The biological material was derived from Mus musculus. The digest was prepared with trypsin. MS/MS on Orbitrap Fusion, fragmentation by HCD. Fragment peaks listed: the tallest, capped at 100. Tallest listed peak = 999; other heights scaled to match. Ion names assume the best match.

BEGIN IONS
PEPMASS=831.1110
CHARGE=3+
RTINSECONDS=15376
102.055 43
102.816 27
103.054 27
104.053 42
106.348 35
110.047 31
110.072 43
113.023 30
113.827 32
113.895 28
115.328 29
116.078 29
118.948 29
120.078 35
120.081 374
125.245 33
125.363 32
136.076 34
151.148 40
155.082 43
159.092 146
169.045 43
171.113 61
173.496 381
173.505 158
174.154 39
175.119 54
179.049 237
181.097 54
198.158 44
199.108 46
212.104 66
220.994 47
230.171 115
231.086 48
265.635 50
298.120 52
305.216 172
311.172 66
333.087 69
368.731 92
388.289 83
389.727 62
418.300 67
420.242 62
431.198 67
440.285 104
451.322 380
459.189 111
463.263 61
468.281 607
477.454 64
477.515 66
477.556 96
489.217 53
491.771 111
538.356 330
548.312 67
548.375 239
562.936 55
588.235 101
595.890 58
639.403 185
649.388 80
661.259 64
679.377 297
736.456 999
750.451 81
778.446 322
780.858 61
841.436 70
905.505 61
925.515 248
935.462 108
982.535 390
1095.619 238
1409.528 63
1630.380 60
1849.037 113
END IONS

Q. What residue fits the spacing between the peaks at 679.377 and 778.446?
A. The separation is 99.069, consistent with valine (V) at residue mass 99.068.

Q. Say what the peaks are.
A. 120.081 [F immonium], 136.076 [Y immonium], 171.113 [GI internal], 181.097 [PT-H2O internal], 199.108 [PT internal], 212.104 [PN internal], 305.216 [whole tag], 311.172 [PNV internal], 333.087 [GDC[Carbamidomethyl] internal], 368.731 [y4^2], 440.285 [a1], 451.322 [y1], 468.281 [b1], 489.217 [C[Carbamidomethyl]TNL internal], 538.356 [y2], 639.403 [y3], 679.377 [b3], 736.456 [y4], 750.451 [a4], 778.446 [b4], 925.515 [b5], 982.535 [b6], 1095.619 [b7]

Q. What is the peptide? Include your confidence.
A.
#1 [TMTpro]-YPNVFGIGDC[Carbamidomethyl]TNLPTSK[TMTpro] [0.99]

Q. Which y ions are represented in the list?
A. y1, y2, y3 and y4.

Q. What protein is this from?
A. Sulfide:quinone oxidoreductase, mitochondrial (Sqor, Q9R112), residues 328 to 344.

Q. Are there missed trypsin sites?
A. None.